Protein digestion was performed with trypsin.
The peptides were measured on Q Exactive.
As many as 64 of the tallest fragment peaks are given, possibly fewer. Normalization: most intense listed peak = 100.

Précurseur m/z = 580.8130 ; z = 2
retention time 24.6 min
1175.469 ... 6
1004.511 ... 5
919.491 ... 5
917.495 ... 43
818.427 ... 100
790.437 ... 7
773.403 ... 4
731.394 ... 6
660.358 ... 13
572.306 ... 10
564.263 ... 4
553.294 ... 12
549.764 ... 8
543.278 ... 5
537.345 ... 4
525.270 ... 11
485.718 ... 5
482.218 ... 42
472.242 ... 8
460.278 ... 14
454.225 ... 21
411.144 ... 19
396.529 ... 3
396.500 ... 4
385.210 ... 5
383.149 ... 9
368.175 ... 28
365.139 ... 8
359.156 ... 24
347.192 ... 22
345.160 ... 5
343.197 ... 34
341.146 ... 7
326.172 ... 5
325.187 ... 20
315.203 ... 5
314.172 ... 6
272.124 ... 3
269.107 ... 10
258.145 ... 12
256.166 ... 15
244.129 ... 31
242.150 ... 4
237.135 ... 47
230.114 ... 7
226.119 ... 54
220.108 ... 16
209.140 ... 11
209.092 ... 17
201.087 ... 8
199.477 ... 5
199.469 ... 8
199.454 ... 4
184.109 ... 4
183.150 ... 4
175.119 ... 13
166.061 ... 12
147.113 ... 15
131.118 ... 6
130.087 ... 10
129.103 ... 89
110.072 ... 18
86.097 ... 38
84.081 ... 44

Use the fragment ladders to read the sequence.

For the precursor at m/z 580.8130 in charge state 2+, the neutral mass is 1159.611 Da.

y ladder from the C-terminus, baseline water + proton = 19.018:
y1 147.113: +128.095 = K
y3 347.192: +200.079 = a gap that could be A + E
y4 460.278: +113.086 = L/I
y6 660.358: +200.080 = a gap that could be A + E
y7 731.394: +71.036 = A
y8 818.427: +87.033 = S
y9 917.495: +99.068 = V
Final y -> MH+: 243.12 = a gap that could be D + K, or R + S

b-ion ladder, read starting at the N-terminus, from a single proton (1.007):
b2 244.129: +243.122 = a gap that could be D + K, or R + S
b3 343.197: +99.068 = V
b? 572.306: +229.109 = a gap that could be Q + T

Across the two ladders, b 572.306 to the complement of y 660.358: 71.04 = A
Across the two ladders, b 572.306 to the complement of y 460.278: 129.04 = E

What the steps support is <gap 243.122>VSAAEL<gap 200.079>K; they leave the rest open. Leu and Ile weigh the same, so both are written L.

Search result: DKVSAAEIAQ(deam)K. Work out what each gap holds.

The gap of 243.122 is DK, calculated 243.122.
The gap of 200.079 is AQ(deam), calculated 200.080.
The whole peptide comes to 1159.608 Da, against 1159.611 measured.

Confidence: 98%
Peaks accounted for: {"y8": 818.43, "y1-H2O": 129.10, "b2-H2O": 226.12, "K-NH3 immonium": 84.08, "y9": 917.50, "L/I immonium": 86.10, "b3": 343.20, "b2": 244.13, "internal SAAE": 359.16, "y3": 347.19, "b3-H2O": 325.19, "y1": 147.11, "y4": 460.28, "y6": 660.36, "y2-H2O": 258.15, "b6": 572.31, "y1-NH3": 130.09, "internal AE": 201.09, "internal SAA": 230.11, "internal AEI": 314.17, "y7": 731.39, "a3": 315.20, "internal AAEI": 385.21, "b3-NH3": 326.17, "internal AAE": 272.12}